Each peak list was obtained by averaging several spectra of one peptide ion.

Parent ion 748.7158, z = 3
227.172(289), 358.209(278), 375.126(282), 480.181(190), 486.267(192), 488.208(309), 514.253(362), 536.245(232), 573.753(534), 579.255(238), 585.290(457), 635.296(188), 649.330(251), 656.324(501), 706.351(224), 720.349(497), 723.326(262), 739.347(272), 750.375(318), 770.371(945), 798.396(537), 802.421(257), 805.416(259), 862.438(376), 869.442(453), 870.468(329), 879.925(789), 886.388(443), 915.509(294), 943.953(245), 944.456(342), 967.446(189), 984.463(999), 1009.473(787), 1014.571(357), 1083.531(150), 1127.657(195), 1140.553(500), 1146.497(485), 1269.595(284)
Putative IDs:
* IIMQYGVGLEGVDVNAATEHK, 0.99
Calculated mass: 2243.1256 Da
Order not shown by the fragments: T18-K21
Annotated peaks: [(227.172, "b2"), (358.209, "b3"), (480.181, "internal MQYG"), (486.267, "b4"), (514.253, "y4"), (536.245, "internal IMQY"), (585.290, "y5"), (635.296, "y12++"), (649.330, "b5"), (656.324, "y6"), (706.351, "b6"), (720.349, "y14++"), (770.371, "y7"), (798.396, "y16++"), (805.416, "b7"), (862.438, "b8"), (869.442, "y8"), (879.925, "y17++"), (943.953, "y18++"), (944.456, "y18++ iso1"), (967.446, "y9-NH3"), (984.463, "y9"), (1009.473, "y19++"), (1083.531, "y10"), (1140.553, "y11"), (1269.595, "y12")]

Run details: Material from Zea mays was analysed. For these spectra the fragmentation method was CID.